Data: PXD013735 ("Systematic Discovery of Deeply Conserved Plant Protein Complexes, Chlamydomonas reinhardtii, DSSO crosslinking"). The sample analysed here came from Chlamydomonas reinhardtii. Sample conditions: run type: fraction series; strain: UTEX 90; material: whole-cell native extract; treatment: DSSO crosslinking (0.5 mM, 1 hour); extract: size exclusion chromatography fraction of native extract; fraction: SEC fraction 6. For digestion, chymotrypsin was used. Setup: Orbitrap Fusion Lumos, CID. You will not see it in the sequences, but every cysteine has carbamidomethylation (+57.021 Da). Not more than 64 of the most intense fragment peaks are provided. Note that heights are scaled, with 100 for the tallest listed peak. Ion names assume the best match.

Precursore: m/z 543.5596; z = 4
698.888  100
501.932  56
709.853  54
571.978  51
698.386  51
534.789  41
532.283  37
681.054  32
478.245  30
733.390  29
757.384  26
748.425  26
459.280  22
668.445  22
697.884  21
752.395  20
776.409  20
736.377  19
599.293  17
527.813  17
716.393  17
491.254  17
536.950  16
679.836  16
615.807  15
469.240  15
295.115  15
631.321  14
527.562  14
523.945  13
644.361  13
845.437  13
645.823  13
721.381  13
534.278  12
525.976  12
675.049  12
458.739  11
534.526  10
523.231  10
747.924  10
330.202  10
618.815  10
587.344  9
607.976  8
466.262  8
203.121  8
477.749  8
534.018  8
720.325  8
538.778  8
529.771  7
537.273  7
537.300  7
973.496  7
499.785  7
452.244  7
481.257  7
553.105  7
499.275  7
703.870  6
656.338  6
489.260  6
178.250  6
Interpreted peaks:
  466.26 y8++
  618.82 y11++ +SAM[+15.9949]
  703.87 y13++ +GL
  752.40 y14++ +P
  501.93 y14+++
  668.45 b7
  527.56 precursor-CH4SO++++
  527.81 precursor-CH4SO++++ iso1
ID: GAIKKAVPGLSAM[+15.9949]ADKLSREL
Posterior probability: 60%
Not ruled out: none found